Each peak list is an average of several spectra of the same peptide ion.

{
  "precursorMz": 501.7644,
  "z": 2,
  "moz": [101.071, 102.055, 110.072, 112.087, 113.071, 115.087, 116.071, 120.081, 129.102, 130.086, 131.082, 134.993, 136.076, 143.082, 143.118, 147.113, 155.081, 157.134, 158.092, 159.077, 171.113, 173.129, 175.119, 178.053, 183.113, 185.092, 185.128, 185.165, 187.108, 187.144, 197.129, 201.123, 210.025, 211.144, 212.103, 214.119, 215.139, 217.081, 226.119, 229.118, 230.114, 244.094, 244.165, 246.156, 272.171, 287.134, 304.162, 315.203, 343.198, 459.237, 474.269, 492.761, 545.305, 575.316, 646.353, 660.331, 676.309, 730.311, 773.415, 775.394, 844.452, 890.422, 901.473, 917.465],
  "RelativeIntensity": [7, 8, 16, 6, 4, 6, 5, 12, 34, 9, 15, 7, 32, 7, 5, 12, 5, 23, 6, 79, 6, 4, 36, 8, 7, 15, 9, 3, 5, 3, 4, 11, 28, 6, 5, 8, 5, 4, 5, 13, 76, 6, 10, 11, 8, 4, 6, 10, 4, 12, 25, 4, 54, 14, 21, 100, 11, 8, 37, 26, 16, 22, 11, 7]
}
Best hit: TGAIDAGIER
Estimated probability: 99%
Mods: none; Matched intensity: 58%
Fragment assignments:
660.331 → y6+
159.077 → b2+
230.114 → b3+
545.305 → y5+
773.415 → y7+
175.119 → y1+
474.269 → y4+
157.134 → int(AI-CO)
844.452 → y8+
131.082 → a2+
229.118 → int(ID)
201.123 → int(ID-CO)
901.473 → y9+
315.203 → a4+
185.128 → int(AI)
102.055 → E immonium
171.113 → int(GI)
158.092 → y1-NH3+
244.094 → int(DAG)
112.087 → R-NH3 immonium
304.162 → y2+
212.103 → b3-H2O+
143.118 → int(GI-CO)
492.761 → parent-H2O++
287.134 → y2-NH3+
343.198 → b4+

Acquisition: Biological source: Escherichia coli. Acquired with HCD fragmentation.